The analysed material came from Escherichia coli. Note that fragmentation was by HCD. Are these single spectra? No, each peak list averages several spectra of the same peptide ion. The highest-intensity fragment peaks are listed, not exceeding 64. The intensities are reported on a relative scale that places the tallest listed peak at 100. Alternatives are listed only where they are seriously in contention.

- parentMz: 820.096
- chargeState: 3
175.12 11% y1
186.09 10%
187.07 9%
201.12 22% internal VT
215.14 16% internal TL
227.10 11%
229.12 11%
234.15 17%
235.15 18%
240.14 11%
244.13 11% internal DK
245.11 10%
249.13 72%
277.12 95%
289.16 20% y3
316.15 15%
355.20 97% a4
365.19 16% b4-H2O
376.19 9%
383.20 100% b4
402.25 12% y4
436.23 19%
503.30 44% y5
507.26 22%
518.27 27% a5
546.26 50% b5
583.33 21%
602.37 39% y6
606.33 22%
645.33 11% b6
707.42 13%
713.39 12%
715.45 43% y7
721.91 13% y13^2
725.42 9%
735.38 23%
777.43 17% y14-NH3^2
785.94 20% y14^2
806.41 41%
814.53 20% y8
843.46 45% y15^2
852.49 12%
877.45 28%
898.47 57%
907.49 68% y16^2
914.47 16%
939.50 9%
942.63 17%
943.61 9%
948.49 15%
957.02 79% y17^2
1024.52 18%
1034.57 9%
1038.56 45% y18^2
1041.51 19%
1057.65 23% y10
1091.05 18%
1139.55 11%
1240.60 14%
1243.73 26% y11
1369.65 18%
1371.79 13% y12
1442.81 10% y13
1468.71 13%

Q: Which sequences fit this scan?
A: Q[-17.0265]TGLYVQDQAQWDKVLVTLGGR
Confidence: 99%
Alternatives: none found